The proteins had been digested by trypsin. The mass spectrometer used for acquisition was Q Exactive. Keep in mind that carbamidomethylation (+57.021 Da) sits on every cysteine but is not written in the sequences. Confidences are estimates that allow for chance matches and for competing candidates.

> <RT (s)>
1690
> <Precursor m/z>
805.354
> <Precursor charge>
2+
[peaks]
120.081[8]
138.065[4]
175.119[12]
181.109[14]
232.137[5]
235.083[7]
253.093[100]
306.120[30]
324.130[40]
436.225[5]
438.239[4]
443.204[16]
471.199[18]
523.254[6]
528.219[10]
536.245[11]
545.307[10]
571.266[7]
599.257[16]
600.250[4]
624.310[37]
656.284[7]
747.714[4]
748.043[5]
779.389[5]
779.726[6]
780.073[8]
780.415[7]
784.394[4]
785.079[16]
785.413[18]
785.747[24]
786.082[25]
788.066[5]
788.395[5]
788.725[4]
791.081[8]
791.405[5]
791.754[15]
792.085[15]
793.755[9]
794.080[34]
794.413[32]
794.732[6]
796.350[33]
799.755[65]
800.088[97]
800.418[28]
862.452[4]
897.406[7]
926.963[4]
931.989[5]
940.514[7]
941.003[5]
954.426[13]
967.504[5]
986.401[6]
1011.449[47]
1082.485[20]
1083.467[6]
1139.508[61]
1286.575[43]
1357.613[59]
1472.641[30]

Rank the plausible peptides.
{"HDAFGAGGTGDTSGFGR": "very high"}

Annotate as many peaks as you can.
F immonium 120.081, y1 175.119, y2 232.137, b2-H2O 235.083, b2 253.093, b3-H2O 306.120, b3 324.130, y4 436.225, a4 443.204, b4 471.199, b5 528.219, a6 571.266, b6 599.257, y6 624.310, b7 656.284, y9 897.406, y10 954.426, b11 986.401, y11 1011.449, y12 1082.485, y13 1139.508, y14 1286.575, y15 1357.613, y16 1472.641